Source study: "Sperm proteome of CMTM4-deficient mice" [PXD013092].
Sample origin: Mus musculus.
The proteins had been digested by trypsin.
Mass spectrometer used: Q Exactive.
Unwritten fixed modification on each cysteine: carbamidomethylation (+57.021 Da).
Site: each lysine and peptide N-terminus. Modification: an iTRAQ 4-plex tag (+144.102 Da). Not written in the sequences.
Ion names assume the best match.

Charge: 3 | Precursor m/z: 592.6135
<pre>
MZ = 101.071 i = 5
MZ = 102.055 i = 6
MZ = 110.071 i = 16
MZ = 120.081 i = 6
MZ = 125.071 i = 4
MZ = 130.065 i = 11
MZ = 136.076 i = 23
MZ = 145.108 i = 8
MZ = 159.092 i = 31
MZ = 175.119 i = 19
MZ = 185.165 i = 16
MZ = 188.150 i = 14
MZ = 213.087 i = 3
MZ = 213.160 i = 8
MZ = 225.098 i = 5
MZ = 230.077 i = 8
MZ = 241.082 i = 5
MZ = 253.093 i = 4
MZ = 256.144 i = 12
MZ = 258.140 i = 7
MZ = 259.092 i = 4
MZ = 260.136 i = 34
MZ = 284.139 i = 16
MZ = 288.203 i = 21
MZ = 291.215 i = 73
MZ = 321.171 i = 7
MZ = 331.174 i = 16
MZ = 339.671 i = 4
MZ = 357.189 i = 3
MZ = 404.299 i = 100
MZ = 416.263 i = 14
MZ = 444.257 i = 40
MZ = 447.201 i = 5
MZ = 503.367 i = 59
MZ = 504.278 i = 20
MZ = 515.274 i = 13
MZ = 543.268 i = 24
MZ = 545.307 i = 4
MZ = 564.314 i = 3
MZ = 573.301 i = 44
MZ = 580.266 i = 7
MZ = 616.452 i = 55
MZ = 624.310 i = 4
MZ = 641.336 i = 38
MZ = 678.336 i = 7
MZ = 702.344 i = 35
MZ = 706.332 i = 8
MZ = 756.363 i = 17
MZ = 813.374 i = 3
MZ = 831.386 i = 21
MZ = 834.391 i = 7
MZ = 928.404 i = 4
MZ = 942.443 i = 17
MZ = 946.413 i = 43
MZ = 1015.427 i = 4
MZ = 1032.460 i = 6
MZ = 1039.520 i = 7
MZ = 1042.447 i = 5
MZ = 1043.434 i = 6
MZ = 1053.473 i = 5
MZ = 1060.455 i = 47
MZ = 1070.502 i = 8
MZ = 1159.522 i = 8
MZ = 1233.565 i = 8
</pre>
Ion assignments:
y_1	175.119
y_2	288.203
y_4	504.278
y_5	641.336
y_5^2	321.171
y_6	756.363
y_7	942.443
y_8	1070.502
y_9	1233.565
b_1	260.136
b_2	357.189
b_3	543.268
b_4	706.332
b_5	834.391
y_5-17	624.310
y_8-17	1053.473
a_3	515.274
a_4	678.336
PWY internal	447.201
imm(Q)	101.071
imm(E)	102.055
imm(H)	110.071
imm(Y)	136.076
imm(W)	159.092
intact tag	145.108
Assignment: DPWYQWDHSELR
Confidence in the match: 99%
Modifications: only the fixed ones; Formula: C79[13C]3H110N21[15N]O23; Monoisotopic mass: 1774.8185 Da; Explained intensity: 33%; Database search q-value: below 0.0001; Precursor neutral mass: 1774.819 Da; Order not shown by the fragments: S9-E10